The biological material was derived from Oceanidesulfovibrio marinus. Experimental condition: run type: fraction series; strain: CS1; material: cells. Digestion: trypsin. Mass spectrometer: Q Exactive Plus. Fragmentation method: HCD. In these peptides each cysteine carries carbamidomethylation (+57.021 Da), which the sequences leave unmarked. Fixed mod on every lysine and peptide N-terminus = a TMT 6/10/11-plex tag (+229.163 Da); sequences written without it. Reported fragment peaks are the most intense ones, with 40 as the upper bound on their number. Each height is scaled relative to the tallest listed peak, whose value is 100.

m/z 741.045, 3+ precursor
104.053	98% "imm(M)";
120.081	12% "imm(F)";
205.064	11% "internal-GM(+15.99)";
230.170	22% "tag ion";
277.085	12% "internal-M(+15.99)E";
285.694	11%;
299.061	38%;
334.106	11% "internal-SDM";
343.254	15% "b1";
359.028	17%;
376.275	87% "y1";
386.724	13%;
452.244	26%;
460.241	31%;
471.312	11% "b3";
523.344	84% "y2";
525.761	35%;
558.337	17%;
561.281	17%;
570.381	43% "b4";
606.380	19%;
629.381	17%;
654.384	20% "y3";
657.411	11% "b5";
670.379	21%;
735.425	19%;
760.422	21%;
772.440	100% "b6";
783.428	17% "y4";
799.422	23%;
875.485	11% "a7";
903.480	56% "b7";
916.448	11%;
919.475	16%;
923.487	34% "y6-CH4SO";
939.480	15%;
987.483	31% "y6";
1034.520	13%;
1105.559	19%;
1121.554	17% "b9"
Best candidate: IAGVSDMM(+15.99)ALGM(+15.99)EMFK
Reliability: speculative, 35%
Alternative assignments: IAGVSDMM(+15.99)ALGMEM(+15.99)FK, speculative, 25%; IAGVSDM(+15.99)MALGM(+15.99)EMFK, speculative, 20%; IAGVSDM(+15.99)MALGMEM(+15.99)FK, speculative, 15%
Too few site-determining ions to place the modification firmly.
Protein match: inorganic diphosphatase (DQK91_20870, A0A6M4XCM7); Protein positions: 169-184; Species: Oceanidesulfovibrio marinus; Observed mass: 2220.113 Da